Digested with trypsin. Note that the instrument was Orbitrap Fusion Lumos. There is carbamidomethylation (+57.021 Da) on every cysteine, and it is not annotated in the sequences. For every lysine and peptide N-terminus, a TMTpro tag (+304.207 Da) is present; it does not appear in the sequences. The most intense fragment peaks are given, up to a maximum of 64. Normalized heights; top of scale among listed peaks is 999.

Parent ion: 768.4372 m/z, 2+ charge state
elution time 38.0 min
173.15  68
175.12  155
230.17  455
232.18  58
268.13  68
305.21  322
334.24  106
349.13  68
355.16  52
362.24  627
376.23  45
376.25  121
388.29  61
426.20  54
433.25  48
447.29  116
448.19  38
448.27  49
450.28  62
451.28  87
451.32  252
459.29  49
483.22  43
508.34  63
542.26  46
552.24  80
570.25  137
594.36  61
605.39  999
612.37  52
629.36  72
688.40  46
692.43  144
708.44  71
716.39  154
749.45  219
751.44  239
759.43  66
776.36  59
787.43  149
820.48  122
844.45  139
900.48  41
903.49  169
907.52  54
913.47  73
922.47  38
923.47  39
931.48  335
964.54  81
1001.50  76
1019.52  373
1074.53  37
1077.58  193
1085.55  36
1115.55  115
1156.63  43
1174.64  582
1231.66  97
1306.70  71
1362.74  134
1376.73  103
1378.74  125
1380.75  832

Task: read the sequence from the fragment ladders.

Precursor m/z 768.4372, charge 2+, neutral mass 1534.860 Da.

y ladder (C-terminus first), start = water + proton (19.018):
y1 451.32: +432.30 = K(+304.21)
y2 508.34: +57.02 = G
y3 605.39: +97.05 = P
y4 692.43: +87.04 = S
y5 749.45: +57.02 = G
y6 820.48: +71.03 = A
y7 907.52: +87.04 = S
y8 964.54: +57.02 = G
y9 1077.58: +113.04 = P(+15.99)
y10 1174.64: +97.06 = P
Whole peptide (MH+) minus the last y ion: 361.23 = G with the terminal +304.21

b series, read from the N-terminus, beginning at a proton (1.007):
b1 362.24: +361.23 = G with the terminal +304.21
b2 459.29: +97.05 = P
b ion 629.36: +170.07 = an unresolved gap
b ion 716.39: +87.03 = S
b ion 787.43: +71.04 = A
b ion 844.45: +57.02 = G
b ion 931.48: +87.03 = S
b ion 1085.55: +154.07 = possibly G + P (order not shown)
End of the b ladder to MH+ - H2O: 432.31 = K(+304.21)

The spectrum matches GPP(ox)GSAGSPGK, whose calculated mass is 1534.860 Da.

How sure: 90%
Interpreted peaks:
y3 605.39
b1 362.24
y10 1174.64
b8 931.48
tag ion 305.21
y1 451.32
y5 749.45
y9 1077.58
a8 903.49
b5 716.39
b6 787.43
y4 692.43
b7 844.45
y6 820.48
a1 334.24
y8 964.54
b8-18 913.47
b4 629.36
int PP(ox)G 268.13
precursor-18(2+) 759.43
y2 508.34
y7 907.52
int PP(ox)GSA 426.20
int PP(ox)GS 355.16
b2 459.29
a5 688.40
int PP(ox)GSAG 483.22
y10-18 1156.63
b10 1085.55